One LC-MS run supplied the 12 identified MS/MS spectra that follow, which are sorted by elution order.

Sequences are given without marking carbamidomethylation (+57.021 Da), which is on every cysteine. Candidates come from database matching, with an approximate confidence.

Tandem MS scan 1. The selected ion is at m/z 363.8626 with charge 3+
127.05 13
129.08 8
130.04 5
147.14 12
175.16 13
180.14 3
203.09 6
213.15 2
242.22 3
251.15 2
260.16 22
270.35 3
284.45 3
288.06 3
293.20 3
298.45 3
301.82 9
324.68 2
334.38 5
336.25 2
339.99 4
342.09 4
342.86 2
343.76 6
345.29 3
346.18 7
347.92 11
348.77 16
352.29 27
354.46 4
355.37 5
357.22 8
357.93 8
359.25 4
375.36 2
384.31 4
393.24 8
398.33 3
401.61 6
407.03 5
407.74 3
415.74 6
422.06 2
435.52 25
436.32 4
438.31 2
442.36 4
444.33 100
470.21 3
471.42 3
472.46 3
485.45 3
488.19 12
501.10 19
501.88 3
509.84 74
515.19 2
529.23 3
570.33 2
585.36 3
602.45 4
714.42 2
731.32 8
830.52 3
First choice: AMRENEVIK
Confidence in the match: secure, 99%
PTMs: none | Matched intensity: 47% | Cleavages seen: 4 of 8 | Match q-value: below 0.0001
Interpreted peaks: {"147.14": "y1+", "260.16": "y2+", "444.33": "y7++", "509.84": "y8++", "203.09": "b2+", "415.74": "b7++", "129.08": "y1-H2O+", "175.16": "a2+", "301.82": "y5++ or b5++", "488.19": "b4+ or y4+"}

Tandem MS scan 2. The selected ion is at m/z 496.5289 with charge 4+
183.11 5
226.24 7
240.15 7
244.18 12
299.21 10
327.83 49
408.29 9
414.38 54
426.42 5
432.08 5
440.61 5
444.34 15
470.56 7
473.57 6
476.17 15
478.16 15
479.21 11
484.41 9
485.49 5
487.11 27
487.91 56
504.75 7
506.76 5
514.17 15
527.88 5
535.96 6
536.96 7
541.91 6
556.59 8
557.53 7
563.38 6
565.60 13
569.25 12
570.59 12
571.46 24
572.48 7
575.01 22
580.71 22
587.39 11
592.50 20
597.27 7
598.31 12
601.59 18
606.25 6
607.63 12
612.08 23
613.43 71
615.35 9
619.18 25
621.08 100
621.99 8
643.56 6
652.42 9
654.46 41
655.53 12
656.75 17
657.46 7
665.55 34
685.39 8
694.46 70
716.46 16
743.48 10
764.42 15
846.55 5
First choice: KQQETKPMTEKPITVPK
Confidence in the match: secure, 99%
PTMs: none | Matched intensity: 43% | Cleavages seen: 9 of 16 | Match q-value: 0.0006
Interpreted peaks: {"244.18": "y2+", "444.34": "y4+", "654.46": "y6+", "327.83": "y6++", "506.76": "y9++", "621.08": "y11++", "414.38": "y11+++", "685.39": "y12++", "619.18": "y16+++", "615.35": "b5+", "743.48": "b6+", "536.96": "b9++", "601.59": "b10++", "665.55": "b11++", "226.24": "y2-H2O+", "240.15": "b2-NH3+", "597.27": "b5-H2O+", "598.31": "b5-NH3+", "592.50": "b10-H2O++", "514.17": "b4+ or b13+++", "655.53": "y6+ iso1"}

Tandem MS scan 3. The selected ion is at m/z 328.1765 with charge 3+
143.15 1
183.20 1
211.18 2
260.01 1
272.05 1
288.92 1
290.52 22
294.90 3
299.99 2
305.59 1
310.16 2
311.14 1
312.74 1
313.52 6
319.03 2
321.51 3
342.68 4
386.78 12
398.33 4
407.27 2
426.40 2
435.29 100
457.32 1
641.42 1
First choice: IPMSEHIR
Confidence in the match: probable, 90%
PTMs: none | Matched intensity: 78% | Cleavages seen: 3 of 7 | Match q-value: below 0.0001
Interpreted peaks: {"321.51": "y5++", "386.78": "y6++", "435.29": "y7++", "290.52": "y7+++", "426.40": "y7-H2O++"}

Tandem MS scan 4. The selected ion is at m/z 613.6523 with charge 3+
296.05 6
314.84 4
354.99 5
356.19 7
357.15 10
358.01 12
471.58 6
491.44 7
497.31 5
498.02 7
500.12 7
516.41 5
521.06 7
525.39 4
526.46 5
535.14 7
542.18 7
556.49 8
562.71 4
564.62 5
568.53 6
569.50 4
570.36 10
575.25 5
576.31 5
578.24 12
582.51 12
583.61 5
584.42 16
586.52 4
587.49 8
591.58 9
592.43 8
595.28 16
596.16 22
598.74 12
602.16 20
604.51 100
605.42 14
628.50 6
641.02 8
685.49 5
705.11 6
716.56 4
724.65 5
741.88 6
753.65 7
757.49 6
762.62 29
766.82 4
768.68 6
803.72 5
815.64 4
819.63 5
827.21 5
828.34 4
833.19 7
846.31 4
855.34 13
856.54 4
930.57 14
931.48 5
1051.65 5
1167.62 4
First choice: WEDKLPELAEHTSKR
Confidence in the match: secure, 99%
PTMs: none | Matched intensity: 13% | Cleavages seen: 6 of 14 | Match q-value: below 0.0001
Interpreted peaks: {"628.50": "y5+", "757.49": "y6+", "1167.62": "y10+", "584.42": "y10++", "641.02": "y11++", "705.11": "y12++", "762.62": "y13++"}

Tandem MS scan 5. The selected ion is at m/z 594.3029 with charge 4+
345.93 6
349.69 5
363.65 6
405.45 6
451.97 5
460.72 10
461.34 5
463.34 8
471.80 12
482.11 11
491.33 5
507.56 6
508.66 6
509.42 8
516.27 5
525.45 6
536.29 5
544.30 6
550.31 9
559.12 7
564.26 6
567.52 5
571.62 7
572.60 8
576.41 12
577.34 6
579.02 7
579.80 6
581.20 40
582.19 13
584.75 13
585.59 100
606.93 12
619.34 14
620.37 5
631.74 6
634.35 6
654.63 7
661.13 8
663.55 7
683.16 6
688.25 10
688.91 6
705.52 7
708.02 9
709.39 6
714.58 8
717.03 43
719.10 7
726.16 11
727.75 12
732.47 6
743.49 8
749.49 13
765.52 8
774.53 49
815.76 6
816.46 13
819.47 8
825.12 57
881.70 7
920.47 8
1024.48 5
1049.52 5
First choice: KAKPSTLTDGYYETSIHSFTK
Confidence in the match: secure, 99%
PTMs: none | Matched intensity: 43% | Cleavages seen: 12 of 20 | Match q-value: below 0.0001
Interpreted peaks: {"482.11": "y4+", "619.34": "y5+", "732.47": "y6+", "819.47": "y7+", "920.47": "y8+", "460.72": "y8++", "1049.52": "y9+", "606.93": "y10++", "688.25": "y11++", "717.03": "y12++", "774.53": "y13++", "825.12": "y14++", "550.31": "y14+++", "749.49": "y20+++", "471.80": "b9++", "727.75": "b13++", "708.02": "y12-H2O++", "765.52": "y13-H2O++", "709.39": "b7-NH3+", "743.49": "b20+++ or y20-H2O+++", "620.37": "y5+ iso1"}

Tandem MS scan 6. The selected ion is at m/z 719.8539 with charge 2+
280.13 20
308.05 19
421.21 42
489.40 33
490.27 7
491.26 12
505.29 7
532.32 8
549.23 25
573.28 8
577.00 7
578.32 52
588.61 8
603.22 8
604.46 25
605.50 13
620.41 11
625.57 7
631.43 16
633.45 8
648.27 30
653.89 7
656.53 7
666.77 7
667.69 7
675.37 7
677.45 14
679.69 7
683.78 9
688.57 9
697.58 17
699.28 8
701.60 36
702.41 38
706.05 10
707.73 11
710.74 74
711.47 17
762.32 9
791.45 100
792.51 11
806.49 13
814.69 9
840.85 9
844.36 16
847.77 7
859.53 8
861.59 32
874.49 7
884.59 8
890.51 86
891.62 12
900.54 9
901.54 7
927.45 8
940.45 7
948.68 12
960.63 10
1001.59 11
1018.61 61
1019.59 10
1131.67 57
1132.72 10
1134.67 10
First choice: CFLQVNVSGEASK
Confidence in the match: secure, 99%
PTMs: only the fixed ones | Matched intensity: 62% | Cleavages seen: 8 of 12 | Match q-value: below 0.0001
Interpreted peaks: {"491.26": "y5+", "578.32": "y6+", "677.45": "y7+", "791.45": "y8+", "890.51": "y9+", "1018.61": "y10+", "1131.67": "y11+", "308.05": "b2+", "421.21": "b3+", "549.23": "b4+", "648.27": "b5+", "762.32": "b6+", "861.59": "b7+", "1134.67": "b10+", "532.32": "b4-NH3+", "631.43": "b5-NH3+", "844.36": "b7-NH3+", "280.13": "a2+", "620.41": "a5+", "710.74": "p-H2O++", "792.51": "y8+ iso1", "891.62": "y9+ iso1", "1019.59": "y10+ iso1", "1132.72": "y11+ iso1"}

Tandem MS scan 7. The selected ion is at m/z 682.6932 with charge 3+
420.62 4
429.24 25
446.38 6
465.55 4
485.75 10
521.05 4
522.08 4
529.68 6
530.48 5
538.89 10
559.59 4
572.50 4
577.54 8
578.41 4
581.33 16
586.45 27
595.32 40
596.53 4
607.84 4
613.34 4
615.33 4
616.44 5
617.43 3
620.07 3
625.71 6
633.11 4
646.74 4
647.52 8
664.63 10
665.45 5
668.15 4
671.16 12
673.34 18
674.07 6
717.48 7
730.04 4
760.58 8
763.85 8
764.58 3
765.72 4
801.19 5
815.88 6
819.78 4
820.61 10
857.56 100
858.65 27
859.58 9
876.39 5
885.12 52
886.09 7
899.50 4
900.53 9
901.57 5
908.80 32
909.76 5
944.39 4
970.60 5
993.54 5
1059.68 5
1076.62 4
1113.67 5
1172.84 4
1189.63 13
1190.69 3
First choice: QNKLEYGDQLPSNLSIAR
Confidence in the match: probable, 90%
PTMs: none | Matched intensity: 48% | Cleavages seen: 6 of 17 | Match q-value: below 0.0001
Interpreted peaks: {"446.38": "y4+", "673.34": "y6+", "760.58": "y7+", "857.56": "y8+", "970.60": "y9+", "485.75": "y9++", "717.48": "y13++", "613.34": "b5+", "1076.62": "b9+", "538.89": "b9++", "1189.63": "b10+", "595.32": "b10++", "801.19": "b14++", "586.45": "b10-H2O++", "429.24": "y4-NH3+ or y8++", "858.65": "y8+ iso1", "1190.69": "b10+ iso1"}

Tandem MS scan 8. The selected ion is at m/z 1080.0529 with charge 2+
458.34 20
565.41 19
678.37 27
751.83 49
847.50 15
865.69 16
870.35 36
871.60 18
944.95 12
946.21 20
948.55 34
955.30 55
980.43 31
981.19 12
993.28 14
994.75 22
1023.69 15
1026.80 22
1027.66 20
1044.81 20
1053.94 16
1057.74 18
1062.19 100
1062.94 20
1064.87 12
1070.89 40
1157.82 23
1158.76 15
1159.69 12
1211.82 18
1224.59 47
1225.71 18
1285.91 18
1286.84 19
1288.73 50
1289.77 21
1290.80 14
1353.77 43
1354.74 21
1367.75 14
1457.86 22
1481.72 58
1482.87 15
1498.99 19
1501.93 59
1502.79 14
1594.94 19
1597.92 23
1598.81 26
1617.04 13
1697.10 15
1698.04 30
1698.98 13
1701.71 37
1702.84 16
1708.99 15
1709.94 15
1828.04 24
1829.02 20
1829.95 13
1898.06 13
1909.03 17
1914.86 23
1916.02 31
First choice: IHSINIKEFETNCDGILR
Confidence in the match: secure, 99%
PTMs: only the fixed ones | Matched intensity: 37% | Cleavages seen: 11 of 17 | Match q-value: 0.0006
Interpreted peaks: {"458.34": "y4+", "847.50": "y7+", "948.55": "y8+", "1224.59": "y10+", "1353.77": "y11+", "1481.72": "y12+", "1594.94": "y13+", "1708.99": "y14+", "1909.03": "y16+", "955.30": "y16++", "1023.69": "y17++", "565.41": "b5+", "678.37": "b6+", "1211.82": "b10+", "1701.71": "b14+", "993.28": "b17++", "1070.89": "p-H2O++", "1225.71": "y10+ iso1", "1354.74": "y11+ iso1", "1482.87": "y12+ iso1", "1702.84": "b14+ iso1", "1709.94": "y14+ iso1"}

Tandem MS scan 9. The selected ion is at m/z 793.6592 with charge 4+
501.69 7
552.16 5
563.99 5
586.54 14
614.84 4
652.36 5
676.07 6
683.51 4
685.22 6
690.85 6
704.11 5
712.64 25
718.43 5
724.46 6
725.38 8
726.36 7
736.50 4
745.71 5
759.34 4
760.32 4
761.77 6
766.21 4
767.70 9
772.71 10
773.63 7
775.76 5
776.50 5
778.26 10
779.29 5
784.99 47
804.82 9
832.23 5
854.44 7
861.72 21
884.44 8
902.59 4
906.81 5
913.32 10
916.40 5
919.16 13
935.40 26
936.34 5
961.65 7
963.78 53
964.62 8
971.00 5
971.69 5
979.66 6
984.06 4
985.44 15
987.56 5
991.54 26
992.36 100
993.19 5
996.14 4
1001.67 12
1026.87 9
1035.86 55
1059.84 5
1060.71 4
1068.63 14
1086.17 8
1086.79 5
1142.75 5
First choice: TVAKPIDEFTSGGFEPILTESYQADKVTK
Confidence in the match: probable, 90%
PTMs: none | Matched intensity: 40% | Cleavages seen: 7 of 28 | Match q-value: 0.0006
Interpreted peaks: {"861.72": "y15++", "963.78": "y17++", "992.36": "y18++", "1035.86": "y19++", "1086.17": "y20++", "725.38": "b7+", "854.44": "b8+", "1001.67": "b9+", "935.40": "y16++ or y8-NH3+"}

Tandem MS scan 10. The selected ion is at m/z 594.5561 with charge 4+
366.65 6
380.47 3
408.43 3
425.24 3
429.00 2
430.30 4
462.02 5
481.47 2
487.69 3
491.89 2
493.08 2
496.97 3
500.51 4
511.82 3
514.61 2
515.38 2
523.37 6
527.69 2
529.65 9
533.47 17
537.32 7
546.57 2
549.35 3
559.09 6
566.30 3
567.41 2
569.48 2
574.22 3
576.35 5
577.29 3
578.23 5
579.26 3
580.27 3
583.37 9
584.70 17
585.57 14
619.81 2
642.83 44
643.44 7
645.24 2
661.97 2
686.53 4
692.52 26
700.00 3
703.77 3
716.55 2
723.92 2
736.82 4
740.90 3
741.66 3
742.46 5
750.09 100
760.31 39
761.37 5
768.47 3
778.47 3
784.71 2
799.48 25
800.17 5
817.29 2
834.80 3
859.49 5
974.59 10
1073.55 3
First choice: EANKDGYVDVVQLEYNLLHR
Confidence in the match: probable, 90%
PTMs: none | Matched intensity: 56% | Cleavages seen: 5 of 19 | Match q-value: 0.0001
Interpreted peaks: {"529.65": "y8++", "642.83": "y10++", "692.52": "y11++", "750.09": "y12++", "799.48": "y13++", "533.47": "y13+++", "778.47": "b7+", "760.31": "b7-H2O+", "974.59": "b9-H2O+"}

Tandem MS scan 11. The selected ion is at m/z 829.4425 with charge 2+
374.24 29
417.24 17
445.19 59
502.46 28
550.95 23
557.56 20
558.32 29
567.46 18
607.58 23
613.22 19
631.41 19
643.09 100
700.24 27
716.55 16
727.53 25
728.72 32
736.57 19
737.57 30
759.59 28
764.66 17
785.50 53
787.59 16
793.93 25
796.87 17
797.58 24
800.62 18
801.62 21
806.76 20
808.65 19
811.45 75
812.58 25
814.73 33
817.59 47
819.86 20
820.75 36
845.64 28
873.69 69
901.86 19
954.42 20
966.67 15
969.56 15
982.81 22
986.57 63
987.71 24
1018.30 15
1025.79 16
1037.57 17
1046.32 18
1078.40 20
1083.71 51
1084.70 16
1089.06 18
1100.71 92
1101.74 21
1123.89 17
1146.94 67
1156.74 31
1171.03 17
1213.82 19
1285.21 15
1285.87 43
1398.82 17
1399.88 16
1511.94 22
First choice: (-17.03)-QFDALNLNKEELLK
Confidence in the match: secure, 99%
PTMs: cyclisation to pyroglutamate on the N-terminus | Matched intensity: 48% | Cleavages seen: 11 of 13 | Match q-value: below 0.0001
Interpreted peaks: {"502.46": "y4+", "631.41": "y5+", "759.59": "y6+", "873.69": "y7+", "986.57": "y8+", "1100.71": "y9+", "550.95": "y9++", "1213.82": "y10+", "607.58": "y10++", "643.09": "y11++", "1399.88": "y12+", "374.24": "b3+", "445.19": "b4+", "558.32": "b5+", "785.50": "b7+", "1156.74": "b10+", "1398.82": "b12+", "1511.94": "b13+", "1083.71": "y9-NH3+", "417.24": "a4+", "820.75": "p-H2O++", "987.71": "y8+ iso1", "1084.70": "y9-NH3+ iso1", "1101.74": "y9+ iso1"}

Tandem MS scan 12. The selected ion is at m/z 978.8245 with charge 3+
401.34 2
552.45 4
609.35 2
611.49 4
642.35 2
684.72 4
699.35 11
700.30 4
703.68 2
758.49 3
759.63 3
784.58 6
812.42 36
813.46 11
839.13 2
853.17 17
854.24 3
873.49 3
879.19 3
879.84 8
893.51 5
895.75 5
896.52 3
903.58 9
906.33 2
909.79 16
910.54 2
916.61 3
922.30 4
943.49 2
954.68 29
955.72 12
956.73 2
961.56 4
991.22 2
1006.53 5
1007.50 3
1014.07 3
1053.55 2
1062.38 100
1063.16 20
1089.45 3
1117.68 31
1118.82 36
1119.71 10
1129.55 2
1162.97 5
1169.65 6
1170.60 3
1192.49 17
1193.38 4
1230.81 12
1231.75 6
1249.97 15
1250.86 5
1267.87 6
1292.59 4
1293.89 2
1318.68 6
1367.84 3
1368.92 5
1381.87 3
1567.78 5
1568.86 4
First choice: GIEHDFIPGYYQFHIYPVFPIPER
Confidence in the match: secure, 99%
PTMs: none | Matched intensity: 72% | Cleavages seen: 13 of 23 | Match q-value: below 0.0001
Interpreted peaks: {"401.34": "y3+", "611.49": "y5+", "758.49": "y6+", "954.68": "y8+", "1117.68": "y9+", "1230.81": "y10+", "1367.84": "y11+", "903.58": "y14++", "1062.38": "y17++", "1118.82": "y18++", "1192.49": "y19++", "1249.97": "y20++", "552.45": "b5+", "699.35": "b6+", "812.42": "b7+", "1129.55": "b10+", "1292.59": "b11+", "1567.78": "b13+", "853.17": "b14++", "909.79": "b15++", "991.22": "b16++", "1267.87": "b21++", "700.30": "b6+ iso1", "813.46": "b7+ iso1", "955.72": "y8+ iso1", "1231.75": "y10+ iso1", "1568.86": "b13+ iso1"}

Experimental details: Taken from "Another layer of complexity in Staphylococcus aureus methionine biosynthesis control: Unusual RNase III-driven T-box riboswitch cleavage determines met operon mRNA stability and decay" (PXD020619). The sample was taken from Staphylococcus aureus subsp. aureus str. Newman. Sample conditions: strain: Newman; material: cells; medium: chemically defined medium without methionine; treatment: methionine addition after methionine deprivation; dose: 10 mM methionine; time: 240 min after methionine addition; method: Orbitrap Elite, label-free. Peptides were produced with trypsin as the protease. Tandem mass spectra were obtained by CID. The fragment scans are low resolution (about ±0.5 m/z).